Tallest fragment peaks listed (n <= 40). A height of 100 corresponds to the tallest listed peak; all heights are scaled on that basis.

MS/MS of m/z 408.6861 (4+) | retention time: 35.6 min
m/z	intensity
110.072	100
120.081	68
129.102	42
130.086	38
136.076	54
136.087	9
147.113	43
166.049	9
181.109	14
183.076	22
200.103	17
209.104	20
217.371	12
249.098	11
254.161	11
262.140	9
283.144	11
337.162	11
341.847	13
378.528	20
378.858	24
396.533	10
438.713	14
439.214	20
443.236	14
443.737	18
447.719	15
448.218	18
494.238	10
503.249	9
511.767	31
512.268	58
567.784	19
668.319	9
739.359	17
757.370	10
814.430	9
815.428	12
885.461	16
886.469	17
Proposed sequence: YFGDTDMYHRAQK (60%)
Observed mass: 1630.715 Da
Fragment annotation: immonium H = 110.072; immonium F = 120.081; y1-H2O = 129.102; y1-NH3 = 130.086; immonium Y = 136.076; y1 = 147.113; a2 = 283.144

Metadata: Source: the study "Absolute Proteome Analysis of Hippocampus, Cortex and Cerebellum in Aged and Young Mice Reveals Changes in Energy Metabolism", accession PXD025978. Sample from Mus musculus. The sample: strain: C57BL/10J; extract: SDS lysate, MED FASP LysC and trypsin digest. The protease used was trypsin. Instrument used: Q Exactive HF. Fragmentation used: HCD.